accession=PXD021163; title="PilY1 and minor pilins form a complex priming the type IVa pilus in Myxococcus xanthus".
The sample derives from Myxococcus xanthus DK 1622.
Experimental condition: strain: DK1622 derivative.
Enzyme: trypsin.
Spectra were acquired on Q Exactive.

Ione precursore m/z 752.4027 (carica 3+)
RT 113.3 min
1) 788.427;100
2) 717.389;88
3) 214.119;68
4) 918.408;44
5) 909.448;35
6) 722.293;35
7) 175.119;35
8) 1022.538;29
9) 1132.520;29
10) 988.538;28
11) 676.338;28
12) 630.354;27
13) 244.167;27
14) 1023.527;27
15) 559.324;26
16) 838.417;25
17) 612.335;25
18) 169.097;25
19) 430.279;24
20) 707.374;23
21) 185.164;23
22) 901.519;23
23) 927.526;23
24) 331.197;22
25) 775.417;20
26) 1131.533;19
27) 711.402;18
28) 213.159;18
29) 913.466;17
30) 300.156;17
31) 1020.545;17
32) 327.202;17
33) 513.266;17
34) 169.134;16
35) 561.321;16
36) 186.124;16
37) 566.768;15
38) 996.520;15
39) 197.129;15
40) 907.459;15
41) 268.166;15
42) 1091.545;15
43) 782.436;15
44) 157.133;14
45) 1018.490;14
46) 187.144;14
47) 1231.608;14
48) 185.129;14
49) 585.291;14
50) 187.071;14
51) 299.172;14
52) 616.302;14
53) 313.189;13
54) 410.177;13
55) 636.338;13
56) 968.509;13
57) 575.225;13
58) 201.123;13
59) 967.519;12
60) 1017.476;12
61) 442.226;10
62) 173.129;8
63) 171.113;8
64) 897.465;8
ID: AAALDAVVALDADASLASAEAALR - 99%
Formula: C96H163N27O35
Calculated mass: 2254.1805 Da
Explained intensity: 39%
Bond coverage: 15 of 23
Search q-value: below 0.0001
Species: Myxococcus xanthus
Precursor neutral mass: 2254.186 Da
Stretches of unproven order: L10-A14, A21-L23
Explained peaks:
175.119 y1
186.124 a3
214.119 b3
300.156 ALD internal
327.202 b4
430.279 y4
442.226 b5
513.266 b6
559.324 y5
612.335 b7
630.354 y6
711.402 b8
717.389 y7
782.436 b9
788.427 y8
901.519 y9
988.538 y10
Likely also present: MRGDDFPVVNVLAMAAAYSPK/3 at m/z 751.38, with y2 244.167, y3 331.197, b5 575.225, y6 636.338, y7 707.374, b6 722.293, y8 838.417, y9 909.448, b8 918.408, b9 1017.476, y10 1022.538